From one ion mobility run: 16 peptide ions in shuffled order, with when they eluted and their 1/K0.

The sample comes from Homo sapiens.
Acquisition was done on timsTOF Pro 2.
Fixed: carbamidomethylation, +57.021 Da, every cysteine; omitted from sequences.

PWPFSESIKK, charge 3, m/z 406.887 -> 1/K0 0.744, RT 58.0 min
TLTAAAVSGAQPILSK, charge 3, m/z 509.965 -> 1/K0 0.909, RT 62.9 min
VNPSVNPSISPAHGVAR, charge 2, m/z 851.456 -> 1/K0 1.126, RT 44.9 min
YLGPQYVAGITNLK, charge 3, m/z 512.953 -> 1/K0 0.854, RT 75.2 min
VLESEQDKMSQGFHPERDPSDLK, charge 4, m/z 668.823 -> 1/K0 0.938, RT 49.8 min
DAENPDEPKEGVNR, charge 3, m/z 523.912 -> 1/K0 0.856, RT 29.1 min
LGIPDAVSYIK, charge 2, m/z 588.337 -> 1/K0 0.925, RT 75.7 min
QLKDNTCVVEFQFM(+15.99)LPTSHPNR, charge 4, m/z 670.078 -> 1/K0 0.956, RT 71.9 min
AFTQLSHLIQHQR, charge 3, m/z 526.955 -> 1/K0 0.849, RT 53.6 min
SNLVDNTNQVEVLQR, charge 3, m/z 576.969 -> 1/K0 0.867, RT 59.6 min
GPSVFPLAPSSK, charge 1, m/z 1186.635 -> 1/K0 1.420, RT 62.4 min
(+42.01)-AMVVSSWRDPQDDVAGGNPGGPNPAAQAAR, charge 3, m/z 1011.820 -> 1/K0 1.139, RT 77.2 min
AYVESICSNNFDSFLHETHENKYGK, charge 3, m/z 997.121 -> 1/K0 1.087, RT 65.8 min
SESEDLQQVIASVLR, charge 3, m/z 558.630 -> 1/K0 0.864, RT 99.2 min
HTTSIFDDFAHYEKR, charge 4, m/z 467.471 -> 1/K0 0.791, RT 58.9 min
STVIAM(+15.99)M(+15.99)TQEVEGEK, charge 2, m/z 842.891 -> 1/K0 1.075, RT 45.2 min